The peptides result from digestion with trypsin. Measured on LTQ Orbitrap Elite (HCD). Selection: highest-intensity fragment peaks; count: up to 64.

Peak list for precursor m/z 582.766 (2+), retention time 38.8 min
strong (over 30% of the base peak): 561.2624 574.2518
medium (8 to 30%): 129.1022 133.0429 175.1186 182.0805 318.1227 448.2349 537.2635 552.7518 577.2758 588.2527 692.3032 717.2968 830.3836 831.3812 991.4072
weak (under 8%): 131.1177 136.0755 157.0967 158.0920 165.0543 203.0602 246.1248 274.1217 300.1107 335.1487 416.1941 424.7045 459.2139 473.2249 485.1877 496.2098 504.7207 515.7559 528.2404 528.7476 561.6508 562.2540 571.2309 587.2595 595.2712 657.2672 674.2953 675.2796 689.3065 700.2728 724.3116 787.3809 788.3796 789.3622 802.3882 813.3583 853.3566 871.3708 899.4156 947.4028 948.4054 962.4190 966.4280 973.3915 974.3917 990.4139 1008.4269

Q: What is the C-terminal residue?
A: Arginine, symbol R.

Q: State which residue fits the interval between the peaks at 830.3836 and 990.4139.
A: It works out to 160.0303, which fits cysteine (C) with carbamidomethylation (residue mass 160.0306).

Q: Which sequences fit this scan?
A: [+43.0058]-LC[+57.0215]RDELC[+57.0215]R (confidence 90%)

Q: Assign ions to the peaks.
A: y1 = 175.12 | y2 = 335.15 | y3 = 448.23 | y4 = 577.28 | y5 = 692.30 | y6++ = 424.70 | y7 = 1008.43 | y7++ = 504.72 | b1 = 157.10 | b3 = 473.22 | b4 = 588.25 | b5 = 717.30 | b6 = 830.38 | b7 = 990.41 | y1-NH3 = 158.09 | y2-NH3 = 318.12 | y5-H2O = 674.30 | y5-NH3 = 675.28 | y6-NH3 = 831.38 | y6-NH3++ = 416.19 | y7-NH3 = 991.41 | y7-NH3++ = 496.21 | b4-NH3 = 571.23 | b5-NH3 = 700.27 | b6-NH3 = 813.36 | b7-NH3 = 973.39 | a1 = 129.10 | a5 = 689.31 | a6 = 802.39 | a7 = 962.42 | parent-NH3++ = 574.25 | internal LC[+57.0215]-CO = 246.12 | internal LC[+57.0215] = 274.12 | Imm-C(cam) = 133.04 | b7-NH3 iso1 = 974.39

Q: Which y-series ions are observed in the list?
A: y1, y2, y3, y4, y5, y6 and y7.

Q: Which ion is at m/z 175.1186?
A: The ion at m/z 175.1186 is y1, corresponding to the last residue (R), charge 1+.

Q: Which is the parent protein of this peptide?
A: Complement C3 (C3, P01024), residues 1505 to 1512.

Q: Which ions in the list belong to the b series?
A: b1, b3, b4, b5, b6 and b7.